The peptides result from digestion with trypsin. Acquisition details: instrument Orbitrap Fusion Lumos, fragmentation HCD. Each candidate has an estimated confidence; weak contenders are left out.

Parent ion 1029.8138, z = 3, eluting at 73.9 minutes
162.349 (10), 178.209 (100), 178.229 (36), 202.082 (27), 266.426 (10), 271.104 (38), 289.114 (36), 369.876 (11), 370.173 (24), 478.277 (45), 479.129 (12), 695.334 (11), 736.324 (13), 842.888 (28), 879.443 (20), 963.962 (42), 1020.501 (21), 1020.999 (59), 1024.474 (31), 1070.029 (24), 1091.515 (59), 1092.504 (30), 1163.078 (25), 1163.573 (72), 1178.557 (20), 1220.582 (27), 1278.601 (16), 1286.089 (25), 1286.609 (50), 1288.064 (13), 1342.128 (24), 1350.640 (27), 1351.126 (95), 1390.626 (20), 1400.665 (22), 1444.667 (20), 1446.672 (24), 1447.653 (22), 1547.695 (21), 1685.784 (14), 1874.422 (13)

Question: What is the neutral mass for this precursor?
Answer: 3086.420 Da = 3 × (m/z − 1.00728).

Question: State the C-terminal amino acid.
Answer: Arginine, written R.

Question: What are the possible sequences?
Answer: SNSVEMDWVLK[GG]HTGPNSPDTANDGFVR
Confidence: 0.99

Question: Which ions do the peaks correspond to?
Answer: [(478.28, "y_4"), (879.44, "y_8"), (1091.52, "y_10"), (1178.56, "y_11"), (695.33, "y_13++"), (1446.67, "y_14"), (1547.70, "y_15"), (842.89, "y_16++"), (963.96, "y_17++"), (1020.50, "y_18++"), (1070.03, "y_19++"), (1163.08, "y_20++"), (1220.58, "y_21++"), (1286.09, "y_22++"), (1350.64, "y_23++"), (202.08, "b_2"), (289.11, "b_3"), (1342.13, "y_23-NH3++"), (271.10, "b_3-H2O"), (370.17, "b_4-H2O")]

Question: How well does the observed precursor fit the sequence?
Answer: The theoretical m/z is 1029.8123, which gives an error of +1.4 ppm.